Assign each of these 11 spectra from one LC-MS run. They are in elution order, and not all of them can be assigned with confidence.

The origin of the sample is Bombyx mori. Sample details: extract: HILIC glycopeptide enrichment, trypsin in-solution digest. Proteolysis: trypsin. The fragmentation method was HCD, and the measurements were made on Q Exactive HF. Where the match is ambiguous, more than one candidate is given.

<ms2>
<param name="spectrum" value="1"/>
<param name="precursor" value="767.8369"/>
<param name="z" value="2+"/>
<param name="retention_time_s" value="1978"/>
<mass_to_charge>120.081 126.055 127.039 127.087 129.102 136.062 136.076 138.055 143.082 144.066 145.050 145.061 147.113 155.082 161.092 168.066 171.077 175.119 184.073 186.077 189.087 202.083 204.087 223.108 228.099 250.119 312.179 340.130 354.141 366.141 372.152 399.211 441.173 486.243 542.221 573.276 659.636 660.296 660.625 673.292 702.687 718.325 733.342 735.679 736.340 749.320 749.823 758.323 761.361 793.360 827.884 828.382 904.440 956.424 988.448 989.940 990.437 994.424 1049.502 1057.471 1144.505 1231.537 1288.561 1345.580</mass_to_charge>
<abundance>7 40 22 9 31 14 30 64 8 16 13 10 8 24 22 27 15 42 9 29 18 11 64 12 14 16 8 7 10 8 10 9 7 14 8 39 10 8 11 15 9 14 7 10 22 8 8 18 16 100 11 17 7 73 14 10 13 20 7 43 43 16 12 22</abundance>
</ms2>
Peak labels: y1 +R (175.119); y2 +H (312.179); y3 +S (399.211); y4 +S (486.243); y5 +S (573.276); y6 +Y (736.340); y7 +G (793.360); y8 +Y (956.424); y9 +T (1057.471); y10 +S (1144.505); y11 +S (1231.537); y12 +G (1288.561); y13 +G (1345.580); y13 2+ (673.292); b2 +TS (189.087); y6-H2O (718.325); b2-H2O (171.077); b3-H2O (228.099); b5-H2O (372.152); a2 (161.092); precursor-H2O 2+ (758.323); SG internal (145.061); SGG-H2O internal (184.073); SGG internal (202.083); immonium Y (136.076)
Top hit: TSGGSSTYGYSSSHR with an M+1 precursor
Assignment confidence: very high, 99%
Share of listed intensity explained: 50%
Bonds covered: 13 of 14
Observed mass: 1533.659 Da (M+1 peak)

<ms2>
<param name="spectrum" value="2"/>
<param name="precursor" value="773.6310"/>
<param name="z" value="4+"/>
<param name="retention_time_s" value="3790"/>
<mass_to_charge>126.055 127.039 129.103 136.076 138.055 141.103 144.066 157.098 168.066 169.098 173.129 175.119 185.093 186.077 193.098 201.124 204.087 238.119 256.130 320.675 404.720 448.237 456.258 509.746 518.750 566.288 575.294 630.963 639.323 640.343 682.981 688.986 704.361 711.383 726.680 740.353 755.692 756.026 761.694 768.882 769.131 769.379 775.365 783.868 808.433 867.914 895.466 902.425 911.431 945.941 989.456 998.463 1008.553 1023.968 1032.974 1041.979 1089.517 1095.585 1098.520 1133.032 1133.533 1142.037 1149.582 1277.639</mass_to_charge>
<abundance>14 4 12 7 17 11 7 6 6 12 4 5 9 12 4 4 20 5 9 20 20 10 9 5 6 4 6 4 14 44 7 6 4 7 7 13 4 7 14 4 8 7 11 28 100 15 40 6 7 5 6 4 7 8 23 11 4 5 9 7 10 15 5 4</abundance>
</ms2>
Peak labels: y1 +R (175.119); y4 +PSP (456.258); y6 +PS (640.343); y6 2+ (320.675); y7 +A (711.383); y8 +P (808.433); y8 2+ (404.720); y9 +S (895.466); y9 2+ (448.237); y10 +L (1008.553); y11 +S (1095.585); b6 (704.361); b10 2+ (518.750); b11 +L (1149.582); b11 2+ (575.294); b12 +Q (1277.639); b12 2+ (639.323); b14 2+ +SD (740.353); b15 2+ +S (783.868); b17 2+ +PA (867.914); b18 2+ +S (911.431); b20 2+ +SS (998.463); b21 2+ +S (1041.979); b22 2+ +L (1098.520); b23 2+ +S (1142.037); b23 3+ (761.694); b10-H2O 2+ (509.746); b11-H2O 2+ (566.288); b18-H2O 2+ (902.425); b19-H2O 2+ (945.941); b20-H2O 2+ (989.456); b21-H2O 2+ (1032.974); b22-H2O 2+ (1089.517); b23-H2O 2+ (1133.032); b23-NH3 2+ (1133.533); precursor-H2O 4+ (768.882); PA-CO internal (141.103); SP-CO internal (157.098); PA internal (169.098); SL-CO internal (173.129); SP internal (185.093); SL internal (201.124); SPA-H2O internal (238.119); SPA internal (256.130); precursor-H2O 4+ iso1 (769.131); precursor-H2O 4+ iso2 (769.379)
Top hit: RGPQHQSTGSLQSDSPASSSSLSPAPSPSPR with an M+1 precursor
Assignment confidence: very high, 99%
Share of listed intensity explained: 78%
Bonds covered: 16 of 30
Observed mass: 3090.495 Da (M+1 peak)

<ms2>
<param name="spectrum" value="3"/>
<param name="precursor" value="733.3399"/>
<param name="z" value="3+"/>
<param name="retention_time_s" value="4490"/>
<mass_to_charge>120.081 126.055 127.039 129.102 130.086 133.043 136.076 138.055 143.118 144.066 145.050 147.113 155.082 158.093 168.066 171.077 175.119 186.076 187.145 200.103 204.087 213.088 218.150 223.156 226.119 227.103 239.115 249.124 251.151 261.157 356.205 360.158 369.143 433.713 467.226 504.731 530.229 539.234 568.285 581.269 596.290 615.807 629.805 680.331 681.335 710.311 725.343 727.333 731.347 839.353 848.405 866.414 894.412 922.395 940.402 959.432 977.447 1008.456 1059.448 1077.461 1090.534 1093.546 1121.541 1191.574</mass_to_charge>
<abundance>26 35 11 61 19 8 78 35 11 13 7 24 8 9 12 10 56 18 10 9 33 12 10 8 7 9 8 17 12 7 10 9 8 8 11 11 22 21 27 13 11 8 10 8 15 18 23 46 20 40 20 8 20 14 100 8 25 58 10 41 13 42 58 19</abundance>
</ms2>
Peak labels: y1 +R (175.119); y3 +YE (467.226); y4 +N (581.269); y5 +E (710.311); y6 +E (839.353); y7 +T (940.402); y8 +H (1077.461); y8 2+ (539.234); b2 +AQ (200.103); b3 +R (356.205); b5 +PD (568.285); b6 +Y (731.347); b7 +Y (894.412); b8 +N (1008.456); b8 2+ (504.731); b9 +L (1121.541); b10 2+ +H (629.805); b11 2+ +T (680.331); y1-NH3 (158.093); y7-H2O (922.395); y8-H2O (1059.448); y8-H2O 2+ (530.229); a7 (866.414); a9 (1093.546); precursor-H2O 3+ (727.333); PD internal (213.088); LH-CO internal (223.156); HT internal (239.115); LH internal (251.151); immonium Y (136.076)
Top hit: AQRPDYYNLHTEENYER
Assignment confidence: very high, 99%
Share of listed intensity explained: 59%
Bonds covered: 13 of 16
Observed mass: 2196.998 Da

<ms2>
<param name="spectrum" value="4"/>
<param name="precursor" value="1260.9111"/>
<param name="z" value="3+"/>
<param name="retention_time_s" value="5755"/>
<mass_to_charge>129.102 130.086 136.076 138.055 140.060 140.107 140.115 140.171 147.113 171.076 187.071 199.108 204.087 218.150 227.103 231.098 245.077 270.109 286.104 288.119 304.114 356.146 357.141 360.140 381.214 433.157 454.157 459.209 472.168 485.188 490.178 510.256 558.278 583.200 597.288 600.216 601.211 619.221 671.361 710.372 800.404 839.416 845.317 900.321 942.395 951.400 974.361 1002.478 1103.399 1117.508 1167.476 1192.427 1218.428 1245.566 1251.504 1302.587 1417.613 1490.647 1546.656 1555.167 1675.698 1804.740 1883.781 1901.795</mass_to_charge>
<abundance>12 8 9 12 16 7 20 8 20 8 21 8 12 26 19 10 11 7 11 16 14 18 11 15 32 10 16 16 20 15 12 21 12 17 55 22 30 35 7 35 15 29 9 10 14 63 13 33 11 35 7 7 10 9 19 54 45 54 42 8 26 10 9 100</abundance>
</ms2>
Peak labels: y1 +K (147.113); y27 2+ (1490.647); y28 2+ +E (1555.167); b2 +TE (231.098); b3 +E (360.140); b4 +V (459.209); b5 +V (558.278); b6 +I (671.361); b7 +E (800.404); y1-H2O (129.102); y1-NH3 (130.086); y28-NH3 2+ (1546.656)
Top hit: TEEVVIEPPENPETQEEAPQDDSGADDKPEEEVK with an M+1 precursor
Assignment confidence: low, 60%
Runners-up: another sequence or form (low, 40%)
Observed mass: 3779.711 Da (M+1 peak)

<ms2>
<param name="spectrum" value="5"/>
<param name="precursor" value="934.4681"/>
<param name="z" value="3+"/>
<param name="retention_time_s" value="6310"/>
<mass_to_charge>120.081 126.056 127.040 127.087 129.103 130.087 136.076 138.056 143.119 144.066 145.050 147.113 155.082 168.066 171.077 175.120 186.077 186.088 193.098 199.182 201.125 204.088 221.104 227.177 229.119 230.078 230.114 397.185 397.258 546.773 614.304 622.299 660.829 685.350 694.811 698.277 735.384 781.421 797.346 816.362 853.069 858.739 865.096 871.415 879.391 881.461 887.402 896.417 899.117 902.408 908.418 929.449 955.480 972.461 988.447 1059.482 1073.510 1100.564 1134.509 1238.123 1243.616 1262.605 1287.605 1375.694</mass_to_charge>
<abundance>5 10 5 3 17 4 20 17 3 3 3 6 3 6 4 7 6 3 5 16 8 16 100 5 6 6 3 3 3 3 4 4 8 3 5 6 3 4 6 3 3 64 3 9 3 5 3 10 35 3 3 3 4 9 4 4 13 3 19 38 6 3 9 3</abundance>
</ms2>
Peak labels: y1 +K (147.113); y3 +HI (397.258); y6 +C[+57.0215]GA (685.350); y8 +GE (871.415); y9 +T (972.461); y10 +T (1073.510); y12 +GL (1243.616); y25 2+ (1287.605); y25 3+ (858.739); b2 +LI (227.177); y1-H2O (129.103); y1-NH3 (130.087); a2 (199.182); immonium Y (136.076)
Top hit: LIPGNQEGDVVYSGQGLTTGEC[+57.0215]GAHIK with an M+1 precursor
Assignment confidence: high, 90%
Share of listed intensity explained: 30%
Bonds covered: 8 of 26
Observed mass: 2800.382 Da (M+1 peak)

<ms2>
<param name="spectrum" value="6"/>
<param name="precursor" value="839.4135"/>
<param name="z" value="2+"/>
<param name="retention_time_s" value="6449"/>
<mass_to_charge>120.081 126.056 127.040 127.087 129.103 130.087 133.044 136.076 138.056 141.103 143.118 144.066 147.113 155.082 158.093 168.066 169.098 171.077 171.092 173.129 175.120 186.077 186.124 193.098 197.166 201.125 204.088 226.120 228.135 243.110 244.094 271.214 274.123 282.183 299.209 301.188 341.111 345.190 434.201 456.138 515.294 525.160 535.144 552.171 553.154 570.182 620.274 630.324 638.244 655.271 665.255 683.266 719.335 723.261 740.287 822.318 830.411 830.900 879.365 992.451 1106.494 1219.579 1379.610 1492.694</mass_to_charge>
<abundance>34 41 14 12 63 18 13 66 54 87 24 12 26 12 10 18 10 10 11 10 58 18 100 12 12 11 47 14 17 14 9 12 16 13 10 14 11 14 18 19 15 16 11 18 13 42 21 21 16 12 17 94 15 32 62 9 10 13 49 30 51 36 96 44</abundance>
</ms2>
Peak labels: y1 +R (175.120); y4 +SGD (434.201); y7 +VGE (719.335); y8 +C[+57.0215] (879.365); y9 +I (992.451); y10 +N (1106.494); y11 +L (1219.579); y12 +C[+57.0215] (1379.610); y13 +L (1492.694); b1 +[+57.0215]-K (186.124); b2 +L (299.209); y1-NH3 (158.093); b2-NH3 (282.183); a2 (271.214); precursor-H2O 2+ (830.411); precursor-NH3 2+ (830.900); immonium C(cam) (133.044)
Top hit: [+57.0215]-KLC[+57.0215]LNIC[+57.0215]VGESGDR
Assignment confidence: high, 85%
Runners-up: K[+57.0215]LC[+57.0215]LNIC[+57.0215]VGESGDR (very low, 5%)
Share of listed intensity explained: 33%
Bonds covered: 9 of 13
Observed mass: 1676.812 Da

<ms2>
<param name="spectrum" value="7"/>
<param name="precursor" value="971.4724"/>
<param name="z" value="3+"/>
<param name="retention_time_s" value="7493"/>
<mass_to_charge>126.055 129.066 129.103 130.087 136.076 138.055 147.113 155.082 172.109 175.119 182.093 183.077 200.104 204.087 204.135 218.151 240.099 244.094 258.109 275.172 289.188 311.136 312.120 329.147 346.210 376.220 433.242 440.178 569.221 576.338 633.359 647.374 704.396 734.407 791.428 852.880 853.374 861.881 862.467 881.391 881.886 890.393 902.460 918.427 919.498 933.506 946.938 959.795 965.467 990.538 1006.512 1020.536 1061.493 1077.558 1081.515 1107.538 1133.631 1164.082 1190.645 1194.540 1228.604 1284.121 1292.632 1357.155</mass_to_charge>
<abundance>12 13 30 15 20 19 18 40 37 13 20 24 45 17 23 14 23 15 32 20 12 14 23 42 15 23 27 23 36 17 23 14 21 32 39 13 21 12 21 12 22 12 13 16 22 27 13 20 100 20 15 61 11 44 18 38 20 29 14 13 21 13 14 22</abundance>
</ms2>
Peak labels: no assignments
Top hit: no reliable match
Observed mass: 2911.395 Da

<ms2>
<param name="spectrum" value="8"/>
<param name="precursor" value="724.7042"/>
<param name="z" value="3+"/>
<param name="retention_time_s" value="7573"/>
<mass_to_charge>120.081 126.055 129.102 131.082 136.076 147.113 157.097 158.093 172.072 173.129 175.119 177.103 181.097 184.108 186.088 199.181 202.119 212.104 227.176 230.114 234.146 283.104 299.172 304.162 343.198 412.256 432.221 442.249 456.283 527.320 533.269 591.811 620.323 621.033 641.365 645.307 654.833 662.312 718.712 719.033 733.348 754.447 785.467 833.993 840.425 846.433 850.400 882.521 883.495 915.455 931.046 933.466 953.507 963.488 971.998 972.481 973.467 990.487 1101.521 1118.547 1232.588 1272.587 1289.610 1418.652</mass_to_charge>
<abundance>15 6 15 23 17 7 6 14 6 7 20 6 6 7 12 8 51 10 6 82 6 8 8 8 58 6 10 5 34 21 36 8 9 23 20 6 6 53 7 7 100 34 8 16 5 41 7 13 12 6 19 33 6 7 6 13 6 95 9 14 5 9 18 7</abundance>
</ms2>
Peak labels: y1 +R (175.119); y2 +E (304.162); y3 +Q (432.221); y4 +T (533.269); y5 +E (662.312); y6 +A (733.348); y7 +L (846.433); y8 +S (933.466); y9 +G (990.487); y10 +Q (1118.547); y11 +N (1232.588); y12 +G (1289.610); y12 2+ (645.307); y13 +E (1418.652); y17 2+ (915.455); y18 2+ +L (971.998); b2 +[+57.0215]-TA (230.114); b3 +L (343.198); b4 +L (456.283); b5 +A (527.320); b6 +N (641.365); b7 +L (754.447); b8 +E (883.495); y1-NH3 (158.093); y9-H2O (972.481); y9-NH3 (973.467); y10-NH3 (1101.521); y12-NH3 (1272.587); y16-NH3 2+ (850.400); y18-NH3 2+ (963.488); b2-H2O (212.104); a1 (131.082); a2 (202.119); precursor-NH3 3+ (719.033); GN internal (172.072); AN internal (186.088); LL-CO internal (199.181); LL internal (227.176); LAN internal (299.172); LLAN internal (412.256)
Top hit: [+57.0215]-TALLANLEGNQGSLAETQER
Assignment confidence: low, 60%
Runners-up: another sequence or form (low, 40%)
Observed mass: 2171.091 Da

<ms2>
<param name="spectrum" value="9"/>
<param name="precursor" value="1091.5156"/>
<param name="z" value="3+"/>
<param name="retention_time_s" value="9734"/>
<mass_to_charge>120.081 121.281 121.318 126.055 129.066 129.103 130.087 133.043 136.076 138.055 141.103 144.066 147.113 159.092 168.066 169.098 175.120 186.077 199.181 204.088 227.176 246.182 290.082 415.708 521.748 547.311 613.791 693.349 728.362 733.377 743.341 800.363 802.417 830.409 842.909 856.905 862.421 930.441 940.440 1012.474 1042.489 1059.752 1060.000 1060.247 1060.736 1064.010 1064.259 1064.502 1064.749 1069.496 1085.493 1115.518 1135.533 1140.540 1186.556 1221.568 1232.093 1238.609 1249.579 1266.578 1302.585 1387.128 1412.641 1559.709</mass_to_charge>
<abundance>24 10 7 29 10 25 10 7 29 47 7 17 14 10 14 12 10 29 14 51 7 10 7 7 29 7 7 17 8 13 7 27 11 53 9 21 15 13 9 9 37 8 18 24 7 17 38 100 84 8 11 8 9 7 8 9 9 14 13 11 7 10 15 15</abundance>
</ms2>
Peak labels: y1 +K (147.113); y2 +V (246.182); y5 +ATE (547.311); y7 +GE (733.377); y8 +E (862.421); y10 +C[+57.0215]I (1135.533); y11 +N (1249.579); y12 +Y (1412.641); y13 +F (1559.709); y19 2+ (1115.518); b6 (693.349); b7 +H (830.409); b7 2+ (415.708); b9 +PD (1042.489); b9 2+ (521.748); b11 2+ +PS (613.791); b13 2+ +VC[+57.0215] (743.341); b14 2+ +N (800.363); b15 2+ +I (856.905); b16 2+ +F (930.441); y1-H2O (129.103); y1-NH3 (130.087); a7 (802.417); precursor-NH3 3+ (1085.493); immonium F (120.081); immonium C(cam) (133.043); immonium Y (136.076)
Top hit: RNGFFAHPDPSVC[+57.0215]NIFYNC[+57.0215]IEGEATEVK with an M+1 precursor
Assignment confidence: very high, 99%
Share of listed intensity explained: 39%
Bonds covered: 15 of 27
Observed mass: 3271.525 Da (M+1 peak)

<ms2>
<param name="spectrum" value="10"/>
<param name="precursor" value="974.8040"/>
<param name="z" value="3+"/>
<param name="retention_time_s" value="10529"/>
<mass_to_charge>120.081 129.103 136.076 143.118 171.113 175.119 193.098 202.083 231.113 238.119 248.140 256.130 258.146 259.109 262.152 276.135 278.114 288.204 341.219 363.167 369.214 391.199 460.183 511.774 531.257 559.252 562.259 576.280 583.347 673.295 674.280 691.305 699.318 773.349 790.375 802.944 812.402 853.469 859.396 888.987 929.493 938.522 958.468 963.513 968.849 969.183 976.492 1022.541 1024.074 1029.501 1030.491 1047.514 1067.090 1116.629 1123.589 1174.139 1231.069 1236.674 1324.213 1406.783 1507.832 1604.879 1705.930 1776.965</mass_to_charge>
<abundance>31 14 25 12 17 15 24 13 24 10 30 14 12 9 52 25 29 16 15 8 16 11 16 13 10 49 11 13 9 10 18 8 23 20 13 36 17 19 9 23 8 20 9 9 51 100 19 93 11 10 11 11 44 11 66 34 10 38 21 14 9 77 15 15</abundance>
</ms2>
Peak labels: y1 +R (175.119); y2 +I (288.204); y7 (929.493); y21 2+ (1231.069); b2 +[+57.0215]-YG (278.114); b3 +L (391.199); a1 (193.098); immonium F (120.081); immonium Y (136.076)
Top hit: [+57.0215]-YGLAGANDEEAFEIDQNVEFLHDIR
Assignment confidence: very low, 30%
Runners-up: another sequence or form (moderate, 70%)
Observed mass: 2921.390 Da

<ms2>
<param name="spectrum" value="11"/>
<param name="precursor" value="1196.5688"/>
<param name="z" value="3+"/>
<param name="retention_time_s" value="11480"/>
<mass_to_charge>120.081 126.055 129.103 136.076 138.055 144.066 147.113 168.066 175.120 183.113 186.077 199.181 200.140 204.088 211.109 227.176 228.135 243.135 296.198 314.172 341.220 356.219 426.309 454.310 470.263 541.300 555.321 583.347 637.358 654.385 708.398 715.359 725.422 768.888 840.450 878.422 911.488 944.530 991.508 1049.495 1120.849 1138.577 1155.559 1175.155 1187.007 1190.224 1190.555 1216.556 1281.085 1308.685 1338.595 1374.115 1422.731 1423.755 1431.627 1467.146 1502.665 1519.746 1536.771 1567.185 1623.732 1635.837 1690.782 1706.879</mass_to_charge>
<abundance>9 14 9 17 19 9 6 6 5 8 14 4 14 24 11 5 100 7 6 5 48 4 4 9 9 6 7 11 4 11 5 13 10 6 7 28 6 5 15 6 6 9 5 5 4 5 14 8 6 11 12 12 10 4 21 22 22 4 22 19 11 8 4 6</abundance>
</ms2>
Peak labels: y1 +K (147.113); y6 (715.359); y7 +Y (878.422); y8 +I (991.508); y9 +F (1138.577); y11 +IG (1308.685); y12 +N (1422.731); y13 +N (1536.771); y13 2+ (768.888); y14 +V (1635.837); y15 +A (1706.879); y21 2+ (1216.556); y22 2+ +E (1281.085); y23 2+ +D (1338.595); y24 2+ +A (1374.115); y25 2+ +D (1431.627); y26 2+ +A (1467.146); y27 2+ +A (1502.665); y28 2+ +E (1567.185); y29 2+ +L (1623.732); b2 +LN (228.135); b3 +I (341.220); b5 +LE (583.347); b6 +A (654.385); b7 +A (725.422); b8 +D (840.450); b9 +A (911.488); b11 +DE (1155.559); y1-H2O (129.103); y13-NH3 (1519.746); b2-NH3 (211.109); b6-NH3 (637.358); b7-NH3 (708.398); a2 (200.140); precursor-H2O 3+ (1190.224); precursor-NH3 3+ (1190.555); IL-CO internal (199.181); IL internal (227.176); LE internal (243.135); LEA internal (314.172); ILE internal (356.219); NILE internal (470.263); immonium F (120.081); immonium Y (136.076)
Top hit: LNILEAADADEGDYTC[+57.0215]EAVNNIGFIYC[+57.0215]TGHLK with an M+1 precursor
Assignment confidence: very high, 99%
Share of listed intensity explained: 78%
Bonds covered: 20 of 31
Observed mass: 3586.685 Da (M+1 peak)